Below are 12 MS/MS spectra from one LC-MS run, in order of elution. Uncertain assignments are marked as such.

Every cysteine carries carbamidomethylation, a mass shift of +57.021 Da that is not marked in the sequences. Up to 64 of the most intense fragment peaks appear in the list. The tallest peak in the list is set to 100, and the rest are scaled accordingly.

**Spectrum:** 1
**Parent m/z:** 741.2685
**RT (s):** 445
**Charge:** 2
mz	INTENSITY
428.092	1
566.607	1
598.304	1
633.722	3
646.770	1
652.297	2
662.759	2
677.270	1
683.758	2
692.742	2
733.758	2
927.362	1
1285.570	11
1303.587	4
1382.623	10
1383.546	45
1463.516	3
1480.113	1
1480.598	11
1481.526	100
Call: SQGCS[Phospho]REAS[Phospho]PSR (less likely, 25%); alternatively SQGCSREAS[Phospho]PS[Phospho]R (less likely, 15%); alternatively SQGCS[Phospho]REASPS[Phospho]R (less likely, 5%); alternatively S[Phospho]QGCSREAS[Phospho]PSR (less likely, 5%)
Positional isomers that this scan does not fully resolve.
Fragment ions, assuming the first:
  633.722 y(10)^2
  1481.526 prec

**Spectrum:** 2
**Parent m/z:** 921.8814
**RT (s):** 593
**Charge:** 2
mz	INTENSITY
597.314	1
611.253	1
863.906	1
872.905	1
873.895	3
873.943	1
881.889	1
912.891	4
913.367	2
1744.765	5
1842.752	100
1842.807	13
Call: HSAGSGAEESNS[Phospho]SSTVQK (less likely, 15%); alternatively HSAGSGAEESNSSS[Phospho]TVQK (less likely, 15%); alternatively HSAGSGAEESNSS[Phospho]STVQK (less likely, 15%); alternatively HSAGSGAEESNSSST[Phospho]VQK (less likely, 10%)
Positional isomers that this scan does not fully resolve.
Fragment ions, assuming the first:
  913.367 b(10)
  872.905 prec-H3PO4^2
  912.891 prec-H2O^2
  1842.752 prec

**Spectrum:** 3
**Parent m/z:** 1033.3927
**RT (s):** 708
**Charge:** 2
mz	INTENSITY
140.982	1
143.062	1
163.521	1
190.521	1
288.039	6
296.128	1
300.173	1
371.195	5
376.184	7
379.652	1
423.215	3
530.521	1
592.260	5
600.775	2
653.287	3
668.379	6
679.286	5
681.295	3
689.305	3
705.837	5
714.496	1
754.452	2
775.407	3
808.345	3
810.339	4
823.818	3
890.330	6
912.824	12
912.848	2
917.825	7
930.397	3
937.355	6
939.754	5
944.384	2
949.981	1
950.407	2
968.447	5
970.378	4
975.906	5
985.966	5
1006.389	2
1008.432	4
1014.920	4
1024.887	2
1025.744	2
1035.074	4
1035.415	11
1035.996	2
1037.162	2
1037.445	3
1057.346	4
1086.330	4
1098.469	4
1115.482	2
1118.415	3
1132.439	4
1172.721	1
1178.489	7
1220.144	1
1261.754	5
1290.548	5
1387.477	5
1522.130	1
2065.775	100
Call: EIQSGSSS[Phospho]SDAEESSEDNK (less likely, 35%); alternatively EIQSGSSSS[Phospho]DAEESSEDNK (less likely, 35%); alternatively EIQSGSS[Phospho]SSDAEESSEDNK (less likely, 10%); alternatively EIQSGS[Phospho]SSSDAEESSEDNK (less likely, 5%)
Positional isomers that this scan does not fully resolve.
Species: Homo sapiens
Fragment ions, assuming the first:
  376.184 y(3) +DNK
  592.260 y(5) +SE
  679.286 y(6) +S
  808.345 y(7) +E
  371.195 b(3) +EIQ
  689.305 b(7)
  1387.477 b(13)
  1024.887 prec-NH3^2
  2065.775 prec

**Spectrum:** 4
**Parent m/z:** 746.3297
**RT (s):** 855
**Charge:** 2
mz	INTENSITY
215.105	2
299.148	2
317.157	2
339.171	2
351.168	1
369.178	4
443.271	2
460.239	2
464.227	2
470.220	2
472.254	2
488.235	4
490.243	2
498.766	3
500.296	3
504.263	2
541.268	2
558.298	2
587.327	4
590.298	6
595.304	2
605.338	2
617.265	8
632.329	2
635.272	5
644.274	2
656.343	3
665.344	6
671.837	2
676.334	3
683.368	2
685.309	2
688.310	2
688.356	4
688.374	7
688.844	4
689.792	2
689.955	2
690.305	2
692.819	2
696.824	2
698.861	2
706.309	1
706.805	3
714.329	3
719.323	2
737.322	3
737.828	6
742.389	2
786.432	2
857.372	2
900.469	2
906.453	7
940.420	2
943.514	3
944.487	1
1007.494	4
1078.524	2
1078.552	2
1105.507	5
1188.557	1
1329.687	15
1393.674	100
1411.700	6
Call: [Acetyl]-ATTATM[Oxidation]ATSGS[Phospho]ARK (highly likely, 90%); alternatively [Acetyl]-ATTATM[Oxidation]ATS[Phospho]GSARK (less likely, 5%)
Positional isomers that this scan does not fully resolve.
Modifications: acetylation on the N-terminus, oxidation on M6 and phosphorylation on S11 | Species: Homo sapiens | Order not fixed by the main ion series: T3-T5, S9-K14
Fragment ions, assuming the first:
  685.309 y(6)
  857.372 y(8) +AT
  689.792 y(13)^2
  215.105 b(2) +[Acetyl]-AT
  488.235 b(5) +TAT
  635.272 b(6) +M[Oxidation]
  706.309 b(7) +A
  443.271 y(4)-H3PO4
  500.296 y(5)-H3PO4
  587.327 y(6)-H3PO4
  688.374 y(7)-H3PO4
  906.453 y(9)-H3PO4
  1007.494 y(10)-H3PO4
  1078.524 y(11)-H3PO4
  590.298 y(12)-H3PO4^2
  369.178 b(4)-H2O
  470.220 b(5)-H2O
  617.265 b(6)-H2O
  688.310 b(7)-H2O
  460.239 a(5)
  714.329 prec-CH4SO^2
  737.322 prec-H2O^2
  737.828 prec-NH3^2

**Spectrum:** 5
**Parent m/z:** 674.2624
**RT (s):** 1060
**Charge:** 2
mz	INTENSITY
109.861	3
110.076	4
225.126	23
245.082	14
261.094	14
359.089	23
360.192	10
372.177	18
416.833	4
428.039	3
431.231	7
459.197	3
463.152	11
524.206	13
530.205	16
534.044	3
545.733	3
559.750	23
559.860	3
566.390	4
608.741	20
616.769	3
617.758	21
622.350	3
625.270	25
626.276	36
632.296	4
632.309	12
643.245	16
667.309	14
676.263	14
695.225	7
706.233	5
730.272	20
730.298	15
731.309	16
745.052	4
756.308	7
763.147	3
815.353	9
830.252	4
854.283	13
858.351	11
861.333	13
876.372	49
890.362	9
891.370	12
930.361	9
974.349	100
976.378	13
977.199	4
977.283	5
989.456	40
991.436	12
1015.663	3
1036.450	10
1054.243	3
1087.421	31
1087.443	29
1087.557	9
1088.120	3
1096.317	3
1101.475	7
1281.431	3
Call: MEIDESNAGSS[Phospho]K (more likely than not, 65%); alternatively MEIDESNAGS[Phospho]SK (less likely, 30%)
Positional isomers that this scan does not fully resolve.
Species: Homo sapiens
Fragment ions, assuming the first:
  643.245 y(6)
  730.272 y(7) +S
  974.349 y(9) +DE
  1087.421 y(10) +I
  608.741 y(11)^2 +E
  261.094 b(2) +ME
  890.362 b(8)
  360.192 y(4)-H3PO4
  431.231 y(5)-H3PO4
  632.296 y(7)-H3PO4
  876.372 y(9)-H3PO4
  989.456 y(10)-H3PO4
  559.750 y(11)-H3PO4^2
  930.361 b(9)-NH3
  625.270 prec-H3PO4^2

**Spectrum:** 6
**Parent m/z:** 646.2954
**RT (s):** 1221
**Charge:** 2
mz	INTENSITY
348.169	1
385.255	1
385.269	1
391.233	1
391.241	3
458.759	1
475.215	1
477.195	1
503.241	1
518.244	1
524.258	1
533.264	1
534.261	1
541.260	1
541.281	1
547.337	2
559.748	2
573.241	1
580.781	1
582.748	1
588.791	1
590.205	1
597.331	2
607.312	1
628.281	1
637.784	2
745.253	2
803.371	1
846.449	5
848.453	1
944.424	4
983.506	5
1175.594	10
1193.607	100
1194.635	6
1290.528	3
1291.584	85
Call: [Gln->pyro-Glu]-QVHS[Phospho]TERPFK (more likely than not, 70%); alternatively [Gln->pyro-Glu]-QVHST[Phospho]ERPFK (less likely, 20%)
Positional isomers that this scan does not fully resolve.
Species: Homo sapiens
Fragment ions, assuming the first:
  391.233 y(3) +PFK
  547.337 y(4) +R
  944.424 y(7) +S[Phospho]TE
  348.169 b(3) +[Gln->pyro-Glu]-QVH
  745.253 b(6) +S[Phospho]TE
  573.241 b(9)^2 +RPF
  846.449 y(7)-H3PO4
  983.506 y(8)-H3PO4
  803.371 b(7)-H3PO4
  524.258 b(9)-H3PO4^2
  637.784 prec-NH3^2
  1291.584 prec

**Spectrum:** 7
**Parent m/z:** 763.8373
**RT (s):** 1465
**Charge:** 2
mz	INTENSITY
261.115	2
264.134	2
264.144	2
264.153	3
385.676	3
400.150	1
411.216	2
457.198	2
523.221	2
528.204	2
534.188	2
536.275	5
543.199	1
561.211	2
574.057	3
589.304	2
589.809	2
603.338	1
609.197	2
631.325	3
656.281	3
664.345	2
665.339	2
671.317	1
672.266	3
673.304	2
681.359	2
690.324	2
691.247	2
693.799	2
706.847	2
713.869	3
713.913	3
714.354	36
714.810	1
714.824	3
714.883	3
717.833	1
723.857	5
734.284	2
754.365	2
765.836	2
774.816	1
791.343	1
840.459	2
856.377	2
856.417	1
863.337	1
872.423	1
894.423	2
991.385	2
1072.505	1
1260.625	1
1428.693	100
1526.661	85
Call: [Gln->pyro-Glu]-QAS[Phospho]RDLEQPTYR (highly likely, 90%)
Modifications: cyclisation to pyroglutamate on the N-terminus and phosphorylation on S3 | Species: Homo sapiens | Order not fixed by the main ion series: Q1-S3, R4-L6, P9-R12
Fragment ions:
  536.275 y(4)
  664.345 y(5) +Q
  589.304 y(9)^2
  734.284 b(6)
  863.337 b(7) +E
  991.385 b(8) +Q
  523.221 b(5)-H3PO4
  1526.661 prec
  589.809 y(9)^2+i

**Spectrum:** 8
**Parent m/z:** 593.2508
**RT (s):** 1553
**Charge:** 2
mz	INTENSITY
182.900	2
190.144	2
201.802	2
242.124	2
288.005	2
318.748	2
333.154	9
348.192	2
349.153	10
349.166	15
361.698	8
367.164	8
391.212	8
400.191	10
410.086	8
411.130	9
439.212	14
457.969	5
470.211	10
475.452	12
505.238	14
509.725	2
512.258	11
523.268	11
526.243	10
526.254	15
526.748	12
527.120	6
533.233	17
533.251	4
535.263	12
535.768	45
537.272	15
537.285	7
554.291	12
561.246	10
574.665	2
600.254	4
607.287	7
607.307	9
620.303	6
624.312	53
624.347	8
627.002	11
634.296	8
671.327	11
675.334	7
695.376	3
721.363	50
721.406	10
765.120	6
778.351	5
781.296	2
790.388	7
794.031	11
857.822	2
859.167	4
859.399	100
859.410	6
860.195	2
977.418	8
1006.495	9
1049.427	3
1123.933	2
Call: [Gln->pyro-Glu]-QVSS[Phospho]PSFTNR (highly likely, 90%); alternatively [Gln->pyro-Glu]-QVS[Phospho]SPSFTNR (less likely, 10%)
Positional isomers that this scan does not fully resolve.
Modifications: cyclisation to pyroglutamate on the N-terminus and phosphorylation on S4 | Species: Homo sapiens | Order not fixed by the main ion series: Q1-S4, F7-R10
Fragment ions, assuming the first:
  537.272 y(4)
  624.312 y(5) +S
  721.363 y(6) +P
  607.287 y(5)-NH3
  790.388 y(7)-H3PO4
  439.212 y(8)-H3PO4^2
  367.164 b(4)-H3PO4

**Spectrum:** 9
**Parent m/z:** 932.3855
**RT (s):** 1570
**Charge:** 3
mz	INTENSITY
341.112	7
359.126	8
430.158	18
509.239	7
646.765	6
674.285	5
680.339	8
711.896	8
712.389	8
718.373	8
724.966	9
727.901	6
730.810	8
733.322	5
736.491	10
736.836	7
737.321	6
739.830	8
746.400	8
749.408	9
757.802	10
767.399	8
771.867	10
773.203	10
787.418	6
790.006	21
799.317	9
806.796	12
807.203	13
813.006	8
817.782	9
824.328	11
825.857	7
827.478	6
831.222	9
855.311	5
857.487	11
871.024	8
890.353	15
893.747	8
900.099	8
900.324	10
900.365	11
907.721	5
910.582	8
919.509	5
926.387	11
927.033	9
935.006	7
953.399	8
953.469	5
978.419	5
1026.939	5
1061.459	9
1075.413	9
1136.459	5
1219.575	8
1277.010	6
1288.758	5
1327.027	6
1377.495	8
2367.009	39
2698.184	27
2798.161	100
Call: GEGDAPFSEPGTTSTQRPS[Phospho]S[Phospho]PETATK (less likely, 10%); alternatively GEGDAPFSEPGTTS[Phospho]TQRPSS[Phospho]PETATK (less likely, 10%); alternatively GEGDAPFSEPGTT[Phospho]STQRPSS[Phospho]PETATK (less likely, 5%); alternatively GEGDAPFSEPGTTST[Phospho]QRPSS[Phospho]PETATK (less likely, 5%)
Positional isomers that this scan does not fully resolve.
Fragment ions, assuming the first:
  825.857 y(14)^2
  953.399 y(17)^2 +PGT
  1061.459 y(19)^2 +SE
  359.126 b(4)
  430.158 b(5) +A
  674.285 b(7) +PF
  890.353 b(9) +SE
  1075.413 b(20)^2
  341.112 b(4)-H2O
  926.387 prec-H2O^3

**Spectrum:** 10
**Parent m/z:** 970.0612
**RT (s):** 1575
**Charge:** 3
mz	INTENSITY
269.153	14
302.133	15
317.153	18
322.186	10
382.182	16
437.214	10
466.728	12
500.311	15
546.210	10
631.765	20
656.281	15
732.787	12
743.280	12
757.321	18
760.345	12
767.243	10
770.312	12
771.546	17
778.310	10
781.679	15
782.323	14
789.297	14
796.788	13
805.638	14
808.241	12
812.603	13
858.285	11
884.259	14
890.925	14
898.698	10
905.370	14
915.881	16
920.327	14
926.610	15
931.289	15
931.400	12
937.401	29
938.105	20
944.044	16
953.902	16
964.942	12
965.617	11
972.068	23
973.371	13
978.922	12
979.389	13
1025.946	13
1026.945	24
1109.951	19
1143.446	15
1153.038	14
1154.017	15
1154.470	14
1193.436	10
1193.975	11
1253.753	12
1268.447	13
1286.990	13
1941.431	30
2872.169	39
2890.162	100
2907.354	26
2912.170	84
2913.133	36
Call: VDSSTNSS[Phospho]PSPQQSESLS[Phospho]PAHTSDFR (less likely, 15%); alternatively VDSSTNSS[Phospho]PSPQQS[Phospho]ESLSPAHTSDFR (less likely, 5%); alternatively VDSSTNS[Phospho]SPSPQQSESLS[Phospho]PAHTSDFR (less likely, 5%)
Positional isomers that this scan does not fully resolve.
Fragment ions, assuming the first:
  322.186 y(2) +FR
  437.214 y(3) +D
  757.321 y(13)^2
  1025.946 y(18)^2
  898.698 y(24)^3
  302.133 b(3) +VDS
  858.285 b(8)
  937.401 prec-H3PO4^3

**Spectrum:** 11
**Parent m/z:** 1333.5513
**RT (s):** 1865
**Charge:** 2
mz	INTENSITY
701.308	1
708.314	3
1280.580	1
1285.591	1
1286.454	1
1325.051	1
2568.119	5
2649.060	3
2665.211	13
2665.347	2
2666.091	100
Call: ASNLEGESNSSET[Phospho]PSTSTVWGGTCK (less likely, 30%); alternatively ASNLEGESNSS[Phospho]ETPSTSTVWGGTCK (less likely, 10%); alternatively ASNLEGESNS[Phospho]SETPSTSTVWGGTCK (less likely, 10%); alternatively ASNLEGES[Phospho]NSSETPSTSTVWGGTCK (less likely, 5%)
Positional isomers that this scan does not fully resolve.
Fragment ions, assuming the first:
  708.314 y(6)
  1280.580 y(12)
  701.308 b(7)
  1325.051 prec-NH3^2
  2666.091 prec

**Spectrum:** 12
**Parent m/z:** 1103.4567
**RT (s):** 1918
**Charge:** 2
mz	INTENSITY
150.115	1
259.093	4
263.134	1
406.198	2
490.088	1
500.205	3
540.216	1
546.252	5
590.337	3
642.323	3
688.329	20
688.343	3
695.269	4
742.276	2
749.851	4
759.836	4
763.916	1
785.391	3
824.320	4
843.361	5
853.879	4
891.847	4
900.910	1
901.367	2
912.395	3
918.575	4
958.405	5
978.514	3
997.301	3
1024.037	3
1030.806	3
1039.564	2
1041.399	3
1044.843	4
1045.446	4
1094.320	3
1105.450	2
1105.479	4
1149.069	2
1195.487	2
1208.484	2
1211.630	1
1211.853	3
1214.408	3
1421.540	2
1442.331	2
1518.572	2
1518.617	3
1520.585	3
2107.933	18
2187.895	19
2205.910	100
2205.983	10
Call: EYIPGQPPLS[Phospho]QSSDSS[Phospho]PTR (less likely, 30%); alternatively EYIPGQPPLSQS[Phospho]SDSS[Phospho]PTR (less likely, 20%); alternatively EYIPGQPPLSQSS[Phospho]DSS[Phospho]PTR (less likely, 15%); alternatively EYIPGQPPLS[Phospho]QSSDSSPT[Phospho]R (less likely, 5%)
Positional isomers that this scan does not fully resolve.
Fragment ions, assuming the first:
  540.216 y(4)
  742.276 y(6) +DS
  1421.540 y(12)
  1518.572 y(13) +P
  406.198 b(3) +EYI
  688.329 b(6) +PGQ
  785.391 b(7) +P
  891.847 y(16)-H2O^2
  2205.910 prec

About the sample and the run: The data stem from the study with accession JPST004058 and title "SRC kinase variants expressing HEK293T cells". Sample species: Homo sapiens. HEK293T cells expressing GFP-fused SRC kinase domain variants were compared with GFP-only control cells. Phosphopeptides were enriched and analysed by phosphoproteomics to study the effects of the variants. Sample details: strain: HEK293T; material: cell lysate; extract: TiO2 phosphopeptide enrichment; genotype: GFP only (control). The protein sample was treated with trypsin for digestion.